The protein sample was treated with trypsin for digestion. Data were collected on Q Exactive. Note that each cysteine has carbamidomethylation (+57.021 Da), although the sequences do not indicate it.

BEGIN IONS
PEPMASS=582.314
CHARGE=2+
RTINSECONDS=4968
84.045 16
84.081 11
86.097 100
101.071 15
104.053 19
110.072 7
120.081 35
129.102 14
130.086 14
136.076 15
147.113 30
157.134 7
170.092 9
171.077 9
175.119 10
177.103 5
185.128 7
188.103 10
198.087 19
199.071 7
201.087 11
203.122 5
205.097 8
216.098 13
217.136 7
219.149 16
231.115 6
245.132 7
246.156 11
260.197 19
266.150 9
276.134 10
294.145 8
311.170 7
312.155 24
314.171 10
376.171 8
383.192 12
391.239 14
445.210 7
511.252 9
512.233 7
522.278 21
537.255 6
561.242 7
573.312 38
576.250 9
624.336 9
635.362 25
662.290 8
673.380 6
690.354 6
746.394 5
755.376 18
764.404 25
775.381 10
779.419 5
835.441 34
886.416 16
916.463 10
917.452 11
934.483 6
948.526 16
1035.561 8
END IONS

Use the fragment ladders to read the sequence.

Neutral mass 1162.613 Da (precursor m/z 582.314, 2+).

The y series is read from the C-terminus and starts from water plus a proton (19.018):
y1 147.113: +128.095 = K
y2 260.197: +113.084 = L/I
y3 391.239: +131.042 = M
y4 522.278: +131.039 = M
y5 635.362: +113.084 = L/I
y6 764.404: +129.042 = E
y7 835.441: +71.037 = A
y8 948.526: +113.085 = L/I
y9 1035.561: +87.035 = S
From the end of the y ladder to the whole peptide (MH+): 128.06 = Q

It matches QSLAEIMMIK, which is 1162.609 Da by calculation. These steps cannot tell L from I.

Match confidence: 0.99
Matched peaks: 84.05 (imm(E-H2O)), 84.08 (imm(K-NH3)), 86.10 (imm(L/I)), 101.07 (a1+), 104.05 (imm(M)), 129.10 (y1-H2O+), 130.09 (y1-NH3+), 147.11 (y1+), 157.13 (internal LA-CO), 185.13 (internal LA), 188.10 (a2+), 198.09 (b2-H2O+), 199.07 (b2-NH3+), 201.09 (internal AE), 216.10 (b2+), 217.14 (internal IM-CO), 245.13 (internal IM), 260.20 (y2+), 311.17 (b3-H2O+), 312.16 (b3-NH3+), 314.17 (internal LAE), 376.17 (internal IMM), 383.19 (b4-NH3+), 391.24 (y3+), 445.21 (internal AEIM), 511.25 (b5-H2O+), 512.23 (b5-NH3+), 522.28 (y4+), 573.31 (parent-H2O++), 624.34 (b6-H2O+), 635.36 (y5+), 746.39 (y6-H2O+), 755.38 (b7-H2O+), 764.40 (y6+), 835.44 (y7+), 886.42 (b8-H2O+), 948.53 (y8+), 1035.56 (y9+)